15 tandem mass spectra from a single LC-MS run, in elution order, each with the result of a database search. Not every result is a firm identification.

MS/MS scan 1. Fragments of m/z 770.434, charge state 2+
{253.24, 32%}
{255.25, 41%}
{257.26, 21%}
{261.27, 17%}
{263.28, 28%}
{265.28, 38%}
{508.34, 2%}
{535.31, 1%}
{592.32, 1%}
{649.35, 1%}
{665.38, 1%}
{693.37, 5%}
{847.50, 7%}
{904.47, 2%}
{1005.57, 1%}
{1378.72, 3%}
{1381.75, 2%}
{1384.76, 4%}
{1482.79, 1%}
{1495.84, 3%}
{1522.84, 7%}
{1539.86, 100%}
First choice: (+304.21)-TEGTPNQGK(+304.21) (confidence 90%)
Measured neutral mass: 1538.853 Da; Order not shown by the fragments: T1-E2, P5-N6, G8-K9
Peak identities: 1539.86 is precursor; 847.50 is y5; 693.37 is b4; 508.34 is y2; 904.47 is b6; 592.32 is b3; 665.38 is a4; 535.31 is b2; 1005.57 is y7

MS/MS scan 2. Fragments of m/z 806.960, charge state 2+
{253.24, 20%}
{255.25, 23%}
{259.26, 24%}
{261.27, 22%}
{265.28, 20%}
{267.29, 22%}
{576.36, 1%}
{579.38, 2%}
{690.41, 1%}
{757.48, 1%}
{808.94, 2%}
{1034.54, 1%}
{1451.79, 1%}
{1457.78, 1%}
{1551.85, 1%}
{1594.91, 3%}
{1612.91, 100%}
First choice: (+304.21)-ATVNSQEQK(+304.21) (confidence 90%)
Measured neutral mass: 1611.905 Da; Order not shown by the fragments: A1-V3, S5-E7, Q8-K9
Peak identities: 1612.91 is precursor; 579.38 is y2; 576.36 is b3; 1034.54 is b7; 690.41 is b4

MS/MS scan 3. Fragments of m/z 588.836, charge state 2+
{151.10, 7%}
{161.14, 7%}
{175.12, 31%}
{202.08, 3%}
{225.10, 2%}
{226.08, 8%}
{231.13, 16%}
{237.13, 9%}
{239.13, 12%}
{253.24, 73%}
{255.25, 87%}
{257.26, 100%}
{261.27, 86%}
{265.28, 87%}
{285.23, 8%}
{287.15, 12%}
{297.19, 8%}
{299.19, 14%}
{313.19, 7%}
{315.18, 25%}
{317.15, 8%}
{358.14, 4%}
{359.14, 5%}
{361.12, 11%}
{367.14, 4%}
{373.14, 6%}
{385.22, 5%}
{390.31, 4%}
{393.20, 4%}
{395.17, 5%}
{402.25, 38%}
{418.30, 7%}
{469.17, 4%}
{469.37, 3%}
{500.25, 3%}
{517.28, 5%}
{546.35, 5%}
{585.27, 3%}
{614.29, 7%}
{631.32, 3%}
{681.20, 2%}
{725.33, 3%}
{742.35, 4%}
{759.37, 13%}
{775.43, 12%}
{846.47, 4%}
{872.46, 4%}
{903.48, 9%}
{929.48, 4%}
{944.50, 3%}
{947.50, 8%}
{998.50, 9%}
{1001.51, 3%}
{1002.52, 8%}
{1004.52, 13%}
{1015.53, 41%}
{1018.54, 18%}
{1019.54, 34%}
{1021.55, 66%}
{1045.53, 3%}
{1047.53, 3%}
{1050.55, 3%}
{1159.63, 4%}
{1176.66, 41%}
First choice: (+304.21)-IQNDAGVR (confidence 90%)
Measured neutral mass: 1175.657 Da; Order not shown by the fragments: none
Peak identities: 1176.66 is precursor; 402.25 is y4; 175.12 is y1; 759.37 is y7; 775.43 is b4; 903.48 is b6; 418.30 is b1; 614.29 is y6-NH3; 546.35 is b2; 385.22 is y4-NH3; 517.28 is y5; 846.47 is b5; 390.31 is a1; 742.35 is y7-NH3; 500.25 is y5-NH3; 631.32 is y6

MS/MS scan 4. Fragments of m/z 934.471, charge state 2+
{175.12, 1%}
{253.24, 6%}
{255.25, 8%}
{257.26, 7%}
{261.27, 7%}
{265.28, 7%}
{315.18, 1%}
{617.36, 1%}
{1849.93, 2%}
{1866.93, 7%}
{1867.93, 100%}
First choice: (+304.21)-GSPAPSSASSSASDLSR (confidence 60%)
Measured neutral mass: 1866.927 Da
Peak identities: 1867.93 is precursor; 617.36 is b4; 175.12 is y1

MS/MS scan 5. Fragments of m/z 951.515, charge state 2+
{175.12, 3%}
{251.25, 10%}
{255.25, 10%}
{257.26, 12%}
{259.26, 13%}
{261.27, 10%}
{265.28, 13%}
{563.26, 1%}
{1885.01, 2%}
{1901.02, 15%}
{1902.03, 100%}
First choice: (+304.21)-LK(+304.21)TEGSDLC(+57.02)DR (confidence 60%)
Measured neutral mass: 1901.015 Da
Peak identities: 1902.03 is precursor; 175.12 is y1; 563.26 is y4

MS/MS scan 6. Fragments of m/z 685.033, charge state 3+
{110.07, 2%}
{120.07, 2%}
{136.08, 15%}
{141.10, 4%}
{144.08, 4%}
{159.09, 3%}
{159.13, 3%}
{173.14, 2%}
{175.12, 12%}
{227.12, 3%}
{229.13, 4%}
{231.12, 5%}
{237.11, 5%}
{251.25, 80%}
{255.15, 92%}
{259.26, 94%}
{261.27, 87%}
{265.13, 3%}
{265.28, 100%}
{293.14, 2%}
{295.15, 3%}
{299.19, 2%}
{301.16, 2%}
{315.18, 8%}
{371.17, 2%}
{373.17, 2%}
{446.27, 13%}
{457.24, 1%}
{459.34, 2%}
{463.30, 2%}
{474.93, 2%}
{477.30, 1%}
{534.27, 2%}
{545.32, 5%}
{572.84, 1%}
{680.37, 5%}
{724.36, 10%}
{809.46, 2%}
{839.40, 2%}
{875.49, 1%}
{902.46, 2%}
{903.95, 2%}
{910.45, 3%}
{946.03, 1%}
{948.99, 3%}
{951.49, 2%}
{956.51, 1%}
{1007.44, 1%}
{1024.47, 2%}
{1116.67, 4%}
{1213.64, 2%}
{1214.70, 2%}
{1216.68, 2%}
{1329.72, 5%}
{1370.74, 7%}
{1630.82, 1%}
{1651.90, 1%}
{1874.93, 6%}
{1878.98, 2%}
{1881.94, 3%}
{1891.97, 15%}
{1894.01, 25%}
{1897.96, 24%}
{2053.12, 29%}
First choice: (+304.21)-EK(+304.21)YNADYDLSAR (confidence 90%)
Measured neutral mass: 2052.077 Da; Order not shown by the fragments: E1-Y3, N4-A5, Y7-D8, L9-A11
Peak identities: 136.08 is immonium Y; 446.27 is y4; 175.12 is y1; 724.36 is y6; 315.18 is y3-H2O; 1329.72 is b6; 229.13 is y2-NH3; 1214.70 is b5; 1878.98 is b11; 1024.47 is y9; 839.40 is y7; 1007.44 is y9-NH3

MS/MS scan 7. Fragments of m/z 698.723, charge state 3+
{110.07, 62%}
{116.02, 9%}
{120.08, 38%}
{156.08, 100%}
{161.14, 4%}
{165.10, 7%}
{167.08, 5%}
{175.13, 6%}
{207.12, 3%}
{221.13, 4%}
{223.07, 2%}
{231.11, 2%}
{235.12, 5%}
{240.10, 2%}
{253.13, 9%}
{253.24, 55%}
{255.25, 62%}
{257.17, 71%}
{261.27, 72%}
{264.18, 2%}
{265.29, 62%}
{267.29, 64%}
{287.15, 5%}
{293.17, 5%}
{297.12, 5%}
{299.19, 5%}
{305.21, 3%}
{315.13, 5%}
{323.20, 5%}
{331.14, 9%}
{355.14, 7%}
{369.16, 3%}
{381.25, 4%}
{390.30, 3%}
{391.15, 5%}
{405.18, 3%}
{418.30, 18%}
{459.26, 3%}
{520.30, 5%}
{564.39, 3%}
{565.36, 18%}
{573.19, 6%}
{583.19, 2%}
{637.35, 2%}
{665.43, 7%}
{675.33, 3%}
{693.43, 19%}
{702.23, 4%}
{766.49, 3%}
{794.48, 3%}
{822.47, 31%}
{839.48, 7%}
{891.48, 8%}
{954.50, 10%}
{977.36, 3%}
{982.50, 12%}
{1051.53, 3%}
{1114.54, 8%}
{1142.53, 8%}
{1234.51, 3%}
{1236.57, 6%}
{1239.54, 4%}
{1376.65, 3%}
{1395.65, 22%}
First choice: (+304.21)-LHAVNAEEC(+57.02)TTLK(+304.21) (confidence 50%)
Measured neutral mass: 2093.147 Da
Peak identities: 110.07 is immonium H; 822.47 is b5-NH3; 418.30 is b1; 520.30 is b7++; 766.49 is y4; 305.21 is whole tag; 390.30 is a1

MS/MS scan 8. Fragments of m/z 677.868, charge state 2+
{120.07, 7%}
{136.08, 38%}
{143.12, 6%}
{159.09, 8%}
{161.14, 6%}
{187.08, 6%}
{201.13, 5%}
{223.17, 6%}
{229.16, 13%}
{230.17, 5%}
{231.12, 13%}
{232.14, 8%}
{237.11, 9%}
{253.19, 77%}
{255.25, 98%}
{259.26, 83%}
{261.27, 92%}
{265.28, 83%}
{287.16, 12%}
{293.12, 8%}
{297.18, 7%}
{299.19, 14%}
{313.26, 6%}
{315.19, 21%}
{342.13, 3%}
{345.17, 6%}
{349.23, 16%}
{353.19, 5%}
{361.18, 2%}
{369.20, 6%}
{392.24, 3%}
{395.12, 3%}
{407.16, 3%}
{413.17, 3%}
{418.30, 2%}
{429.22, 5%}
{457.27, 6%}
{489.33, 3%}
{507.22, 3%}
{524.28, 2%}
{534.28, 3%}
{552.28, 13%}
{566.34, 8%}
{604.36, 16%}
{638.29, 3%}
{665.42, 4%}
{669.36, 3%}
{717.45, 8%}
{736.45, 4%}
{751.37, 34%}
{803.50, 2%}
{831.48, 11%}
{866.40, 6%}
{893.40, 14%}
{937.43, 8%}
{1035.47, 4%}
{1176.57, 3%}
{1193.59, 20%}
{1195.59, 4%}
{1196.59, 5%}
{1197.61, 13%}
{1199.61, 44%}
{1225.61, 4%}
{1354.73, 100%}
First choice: (+304.21)-LADINYEGR (confidence 90%)
Measured neutral mass: 1353.721 Da; Order not shown by the fragments: G8-R9
Peak identities: 1354.73 is precursor; 136.08 is immonium Y; 751.37 is y6; 604.36 is b3; 831.48 is b5; 717.45 is b4; 937.43 is y8; 232.14 is y2; 866.40 is y7; 638.29 is y5; 489.33 is b2; 669.36 is precursor-NH3++; 507.22 is y4-NH3; 361.18 is y3; 418.30 is b1

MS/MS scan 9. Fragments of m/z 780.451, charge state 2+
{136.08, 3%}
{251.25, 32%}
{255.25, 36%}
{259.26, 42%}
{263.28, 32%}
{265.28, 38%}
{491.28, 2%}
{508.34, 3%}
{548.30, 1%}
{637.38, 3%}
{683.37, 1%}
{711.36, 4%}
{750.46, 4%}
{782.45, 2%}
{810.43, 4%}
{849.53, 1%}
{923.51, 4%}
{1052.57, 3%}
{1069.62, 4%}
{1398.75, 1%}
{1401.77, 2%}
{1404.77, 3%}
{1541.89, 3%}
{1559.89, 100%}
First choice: (+304.21)-ADGYVLEGK(+304.21) (confidence 90%)
Measured neutral mass: 1558.887 Da; Order not shown by the fragments: A1-D2, G8-K9
Peak identities: 1559.89 is precursor; 810.43 is b5; 711.36 is b4; 1069.62 is y7; 750.46 is y4; 923.51 is b6; 637.38 is y3; 136.08 is immonium Y; 508.34 is y2; 1052.57 is b7; 491.28 is b2; 683.37 is a4; 548.30 is b3; 849.53 is y5

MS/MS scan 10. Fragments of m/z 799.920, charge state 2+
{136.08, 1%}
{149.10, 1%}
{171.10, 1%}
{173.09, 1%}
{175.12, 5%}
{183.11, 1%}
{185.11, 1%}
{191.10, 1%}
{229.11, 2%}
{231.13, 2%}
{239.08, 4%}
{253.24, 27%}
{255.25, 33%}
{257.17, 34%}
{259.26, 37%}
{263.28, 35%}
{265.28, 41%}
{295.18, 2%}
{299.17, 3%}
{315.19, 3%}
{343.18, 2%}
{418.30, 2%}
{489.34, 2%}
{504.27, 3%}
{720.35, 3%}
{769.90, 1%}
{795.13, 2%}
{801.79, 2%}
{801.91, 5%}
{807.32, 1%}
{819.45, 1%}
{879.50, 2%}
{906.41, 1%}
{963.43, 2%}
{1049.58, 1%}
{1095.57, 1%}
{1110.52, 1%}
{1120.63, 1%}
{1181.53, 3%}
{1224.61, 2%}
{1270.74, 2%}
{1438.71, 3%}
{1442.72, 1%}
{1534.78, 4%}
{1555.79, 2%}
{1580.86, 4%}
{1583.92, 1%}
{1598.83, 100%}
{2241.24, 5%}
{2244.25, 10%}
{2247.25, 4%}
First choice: (+304.21)-IAFGGETDEVTR (confidence 90%)
Measured neutral mass: 1597.825 Da; Order not shown by the fragments: G5-E6, T7-D8, V10-T11
Peak identities: 1598.83 is precursor; 175.12 is y1; 1181.53 is y11; 720.35 is y6; 504.27 is y4; 418.30 is b1; 1224.61 is b9; 879.50 is b6; 489.34 is b2; 963.43 is y9; 1110.52 is y10; 906.41 is y8; 1095.57 is b8

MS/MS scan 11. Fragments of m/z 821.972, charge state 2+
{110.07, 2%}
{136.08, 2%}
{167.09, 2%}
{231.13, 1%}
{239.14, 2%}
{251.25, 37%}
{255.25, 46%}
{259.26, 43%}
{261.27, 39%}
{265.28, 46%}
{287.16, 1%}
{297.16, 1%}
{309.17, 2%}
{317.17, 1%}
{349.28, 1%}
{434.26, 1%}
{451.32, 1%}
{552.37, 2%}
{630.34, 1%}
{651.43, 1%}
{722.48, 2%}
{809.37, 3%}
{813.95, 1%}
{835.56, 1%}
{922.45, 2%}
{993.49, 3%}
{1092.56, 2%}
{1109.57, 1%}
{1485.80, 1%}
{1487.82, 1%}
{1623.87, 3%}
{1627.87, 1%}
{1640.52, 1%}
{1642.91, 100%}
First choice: (+304.21)-IITEEMNGK(+304.21) (confidence 60%)
Measured neutral mass: 1641.929 Da
Peak identities: 993.49 is y6-H2O; 451.32 is y1
Probably mixed in: (+304.21)-EEMDLAVTK(+304.21) [z=2] - 552.37 is y2; 651.43 is y3; 722.48 is y4; 809.37 is b4; 835.56 is y5; 922.45 is b5; 1092.56 is b7

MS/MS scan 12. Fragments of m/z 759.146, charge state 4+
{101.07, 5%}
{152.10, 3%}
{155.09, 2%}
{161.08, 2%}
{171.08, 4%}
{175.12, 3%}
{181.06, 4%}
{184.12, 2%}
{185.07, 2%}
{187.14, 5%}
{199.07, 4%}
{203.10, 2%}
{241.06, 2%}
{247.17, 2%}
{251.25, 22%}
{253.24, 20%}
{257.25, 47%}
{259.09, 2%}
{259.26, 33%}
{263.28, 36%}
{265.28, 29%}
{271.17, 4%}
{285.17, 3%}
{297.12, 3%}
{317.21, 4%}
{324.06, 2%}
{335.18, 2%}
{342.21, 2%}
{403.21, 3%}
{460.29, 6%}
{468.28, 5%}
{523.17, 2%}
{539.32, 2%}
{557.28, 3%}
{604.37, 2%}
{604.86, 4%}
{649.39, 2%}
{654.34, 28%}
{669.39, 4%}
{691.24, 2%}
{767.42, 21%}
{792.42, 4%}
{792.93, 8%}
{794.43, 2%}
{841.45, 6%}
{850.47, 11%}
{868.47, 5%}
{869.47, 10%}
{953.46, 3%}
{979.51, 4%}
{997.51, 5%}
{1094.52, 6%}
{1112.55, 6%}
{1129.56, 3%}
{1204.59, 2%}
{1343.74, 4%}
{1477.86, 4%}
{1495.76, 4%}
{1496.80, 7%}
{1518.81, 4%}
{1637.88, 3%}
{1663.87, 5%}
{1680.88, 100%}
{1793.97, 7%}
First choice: (+304.21)-YADLTEDQLPSC(+57.02)ESLK(+304.21)DTIAR (confidence 99%)
Measured neutral mass: 3032.555 Da; Order not shown by the fragments: C12-E13, S14-D17, T18-A20
Peak identities: 1680.88 is y12; 654.34 is b3; 767.42 is b4; 850.47 is b5-H2O; 1793.97 is y13; 1496.80 is y10; 1094.52 is b7-H2O; 1112.55 is b7; 460.29 is y4; 868.47 is b5; 468.28 is b1; 1663.87 is y12-NH3; 997.51 is b6; 101.07 is immonium Q; 979.51 is b6-H2O; 792.42 is y11++; 175.12 is y1; 604.37 is y8++; 539.32 is b2

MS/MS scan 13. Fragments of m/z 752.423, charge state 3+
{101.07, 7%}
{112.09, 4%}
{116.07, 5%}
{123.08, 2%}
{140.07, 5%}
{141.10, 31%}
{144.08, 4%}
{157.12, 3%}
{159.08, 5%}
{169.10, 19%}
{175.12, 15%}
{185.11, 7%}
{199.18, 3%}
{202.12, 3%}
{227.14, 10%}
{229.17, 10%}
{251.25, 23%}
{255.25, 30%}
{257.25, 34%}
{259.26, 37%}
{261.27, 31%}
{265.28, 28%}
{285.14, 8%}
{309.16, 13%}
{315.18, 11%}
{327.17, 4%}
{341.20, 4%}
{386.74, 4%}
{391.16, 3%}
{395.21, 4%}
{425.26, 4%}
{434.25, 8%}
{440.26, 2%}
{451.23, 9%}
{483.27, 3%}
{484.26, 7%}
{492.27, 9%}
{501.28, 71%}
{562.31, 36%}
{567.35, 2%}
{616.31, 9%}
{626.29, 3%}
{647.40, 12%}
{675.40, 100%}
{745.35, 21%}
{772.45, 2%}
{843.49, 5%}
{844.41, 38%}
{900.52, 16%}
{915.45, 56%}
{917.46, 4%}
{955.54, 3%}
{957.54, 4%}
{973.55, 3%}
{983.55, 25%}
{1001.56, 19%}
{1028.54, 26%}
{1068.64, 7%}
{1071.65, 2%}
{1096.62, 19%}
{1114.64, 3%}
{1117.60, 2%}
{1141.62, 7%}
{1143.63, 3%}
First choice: (+304.21)-EQIPAGTLLLAVEDPQTR (confidence 99%)
Measured neutral mass: 2254.247 Da; Order not shown by the fragments: P15-T17
Peak identities: 675.40 is b3; 501.28 is y4; 915.45 is y8; 844.41 is y7; 562.31 is b2; 141.10 is internal PA-CO; 1028.54 is y9; 983.55 is b7-H2O; 745.35 is y6; 169.10 is internal PA; 1096.62 is b8-H2O; 1001.56 is b7; 900.52 is b6; 175.12 is y1; 647.40 is a3; 616.31 is y5; 434.25 is b1; 1141.62 is y10; 101.07 is immonium Q; 484.26 is y4-NH3; 843.49 is b5; 1114.64 is b8; 483.27 is y4-H2O; 772.45 is b4

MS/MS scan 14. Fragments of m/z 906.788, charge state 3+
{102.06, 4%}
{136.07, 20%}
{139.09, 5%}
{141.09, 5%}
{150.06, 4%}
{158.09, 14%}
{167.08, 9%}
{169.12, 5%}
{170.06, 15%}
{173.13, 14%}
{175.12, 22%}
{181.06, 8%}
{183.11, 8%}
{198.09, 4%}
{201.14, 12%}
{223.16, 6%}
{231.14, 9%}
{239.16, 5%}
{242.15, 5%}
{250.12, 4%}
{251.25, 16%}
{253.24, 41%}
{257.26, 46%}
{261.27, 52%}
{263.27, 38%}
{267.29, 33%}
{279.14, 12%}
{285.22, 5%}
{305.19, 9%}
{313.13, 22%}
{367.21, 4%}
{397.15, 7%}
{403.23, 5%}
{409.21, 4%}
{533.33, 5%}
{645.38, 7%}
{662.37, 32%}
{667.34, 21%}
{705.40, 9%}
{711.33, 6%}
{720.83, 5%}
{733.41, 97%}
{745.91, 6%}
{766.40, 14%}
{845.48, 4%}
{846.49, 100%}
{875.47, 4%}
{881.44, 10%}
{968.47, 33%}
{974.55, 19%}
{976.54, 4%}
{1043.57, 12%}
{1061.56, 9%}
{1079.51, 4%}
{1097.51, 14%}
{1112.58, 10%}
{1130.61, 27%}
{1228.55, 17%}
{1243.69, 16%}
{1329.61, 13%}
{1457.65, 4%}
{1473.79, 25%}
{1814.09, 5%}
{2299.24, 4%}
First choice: (+304.21)-DIEALQSSLQTMESDVYTEVR (confidence 99%)
Measured neutral mass: 2717.342 Da; Order not shown by the fragments: D1-I2, S7-L9, Y17-T18, E19-V20
Peak identities: 846.49 is b5; 733.41 is b4; 968.47 is y8; 662.37 is b3; 1130.61 is b8-H2O; 1473.79 is b11-NH3; 175.12 is y1; 667.34 is y5; 136.07 is immonium Y; 974.55 is b6; 1228.55 is y10; 1243.69 is b9-H2O; 766.40 is y6; 1097.51 is y9; 158.09 is y1-NH3; 1329.61 is y11; 1043.57 is b7-H2O; 881.44 is y7; 403.23 is y3; 533.33 is b2; 242.15 is internal LQ; 1457.65 is y12; 1079.51 is y9-H2O

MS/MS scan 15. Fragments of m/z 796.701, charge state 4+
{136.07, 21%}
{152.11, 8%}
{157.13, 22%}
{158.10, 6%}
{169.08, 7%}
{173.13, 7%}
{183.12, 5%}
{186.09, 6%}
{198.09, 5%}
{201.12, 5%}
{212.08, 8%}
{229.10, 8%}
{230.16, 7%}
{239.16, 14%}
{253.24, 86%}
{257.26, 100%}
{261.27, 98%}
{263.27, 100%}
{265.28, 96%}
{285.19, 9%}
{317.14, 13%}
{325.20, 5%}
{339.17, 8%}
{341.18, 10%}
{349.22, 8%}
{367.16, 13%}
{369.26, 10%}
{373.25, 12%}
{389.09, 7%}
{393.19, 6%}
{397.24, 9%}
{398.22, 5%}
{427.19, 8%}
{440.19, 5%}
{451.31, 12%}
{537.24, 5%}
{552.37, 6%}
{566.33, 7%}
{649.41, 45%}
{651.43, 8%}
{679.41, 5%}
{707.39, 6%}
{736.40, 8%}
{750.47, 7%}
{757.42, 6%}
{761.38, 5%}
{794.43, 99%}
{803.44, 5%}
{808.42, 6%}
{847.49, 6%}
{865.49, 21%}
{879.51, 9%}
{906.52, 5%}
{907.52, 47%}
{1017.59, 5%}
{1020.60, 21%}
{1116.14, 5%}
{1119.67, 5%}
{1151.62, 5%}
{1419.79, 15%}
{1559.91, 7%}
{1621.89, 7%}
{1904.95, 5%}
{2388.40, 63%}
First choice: (+304.21)-FGGIDILVNNASAISLTNTLDTPTK(+304.21) (confidence 90%)
Measured neutral mass: 3182.775 Da; Order not shown by the fragments: F1-G3, N9-L20
Peak identities: 794.43 is b5; 907.52 is b6; 649.41 is y3; 865.49 is y5; 1020.60 is b7; 451.31 is y1; 750.47 is y4; 566.33 is b3; 552.37 is y2; 847.49 is y5-H2O; 1119.67 is b8; 679.41 is b4

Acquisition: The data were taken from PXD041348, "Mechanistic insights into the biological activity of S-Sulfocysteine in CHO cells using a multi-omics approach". The sample comes from Cricetulus griseus. The sample was digested using trypsin. The data come from timsTOF Pro.